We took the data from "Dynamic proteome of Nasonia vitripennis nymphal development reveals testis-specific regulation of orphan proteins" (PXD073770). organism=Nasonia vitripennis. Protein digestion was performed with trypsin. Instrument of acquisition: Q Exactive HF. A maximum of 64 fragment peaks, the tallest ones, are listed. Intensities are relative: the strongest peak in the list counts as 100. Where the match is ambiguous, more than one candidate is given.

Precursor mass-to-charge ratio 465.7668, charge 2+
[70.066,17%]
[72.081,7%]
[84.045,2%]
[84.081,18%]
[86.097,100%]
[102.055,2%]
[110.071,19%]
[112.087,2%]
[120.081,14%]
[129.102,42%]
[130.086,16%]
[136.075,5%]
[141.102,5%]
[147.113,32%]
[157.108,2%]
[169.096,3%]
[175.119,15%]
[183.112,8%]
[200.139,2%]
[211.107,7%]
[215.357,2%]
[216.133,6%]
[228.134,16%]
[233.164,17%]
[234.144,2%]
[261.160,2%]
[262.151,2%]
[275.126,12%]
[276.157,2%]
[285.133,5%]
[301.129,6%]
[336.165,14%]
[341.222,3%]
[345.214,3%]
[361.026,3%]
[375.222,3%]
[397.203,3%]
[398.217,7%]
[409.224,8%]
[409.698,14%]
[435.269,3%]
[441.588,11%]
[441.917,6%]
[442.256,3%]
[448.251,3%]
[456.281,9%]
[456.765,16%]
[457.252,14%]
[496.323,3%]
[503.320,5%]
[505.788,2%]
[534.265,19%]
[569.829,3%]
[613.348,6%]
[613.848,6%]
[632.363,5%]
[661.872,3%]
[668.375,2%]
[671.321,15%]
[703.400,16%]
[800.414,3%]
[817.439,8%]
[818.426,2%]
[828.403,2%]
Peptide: LNAEKVEK
Confidence: 99%
PTMs: none | Formula: C40H71N11O14 | Monoisotopic mass: 929.5182 Da | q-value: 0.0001 | Measured neutral mass: 929.519 Da | Order not shown by the fragments: none
Matched peaks:
V immonium: 72.081
E-H2O immonium: 84.045
K-NH3 immonium: 84.081
L/I immonium: 86.097
E immonium: 102.055
y1-H2O: 129.102
y1-NH3: 130.086
y1: 147.113
a2: 200.139
b2-NH3: 211.107
b2: 228.134
y2: 276.157
y3: 375.222
y7++: 409.224
p-H2O++: 456.765
p-NH3++: 457.252
y4: 503.320
y5: 632.363
y6: 703.400
y7-NH3: 800.414
y7: 817.439